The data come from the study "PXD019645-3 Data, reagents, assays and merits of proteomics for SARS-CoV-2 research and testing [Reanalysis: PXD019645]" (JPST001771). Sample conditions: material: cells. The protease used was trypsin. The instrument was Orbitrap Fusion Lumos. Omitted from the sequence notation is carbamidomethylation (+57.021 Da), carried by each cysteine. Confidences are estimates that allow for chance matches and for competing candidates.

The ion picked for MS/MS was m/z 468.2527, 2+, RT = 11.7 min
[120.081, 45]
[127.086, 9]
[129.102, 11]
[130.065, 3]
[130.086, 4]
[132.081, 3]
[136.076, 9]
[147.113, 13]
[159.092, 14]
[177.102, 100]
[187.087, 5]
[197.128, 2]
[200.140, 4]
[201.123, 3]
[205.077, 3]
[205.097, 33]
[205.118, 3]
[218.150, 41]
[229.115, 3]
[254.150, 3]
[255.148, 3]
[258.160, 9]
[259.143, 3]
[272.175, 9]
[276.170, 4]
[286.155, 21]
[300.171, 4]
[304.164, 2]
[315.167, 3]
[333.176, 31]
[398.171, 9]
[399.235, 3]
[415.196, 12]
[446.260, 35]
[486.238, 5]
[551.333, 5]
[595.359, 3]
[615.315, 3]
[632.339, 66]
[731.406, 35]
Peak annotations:
* 147.11 = y1
* 218.15 = y2
* 333.18 = y3
* 446.26 = y4
* 632.34 = y5
* 731.41 = y6
* 205.10 = b2
* 304.16 = b3
* 129.10 = y1-H2O
* 130.09 = y1-NH3
* 200.14 = y2-H2O
* 201.12 = y2-NH3
* 315.17 = y3-H2O
* 615.32 = y5-NH3
* 187.09 = b2-H2O
* 286.16 = b3-H2O
* 177.10 = a2
* 276.17 = a3
* 272.18 = internal WL-CO
* 300.17 = internal WL
* 415.20 = internal WLD
* 120.08 = imm. F
* 159.09 = imm. W
Peptide matches:
- GFVWLDAK, secure
Formula: C46H66N10O11; Calculated mass: 934.4913 Da; Bond coverage: 6 of 7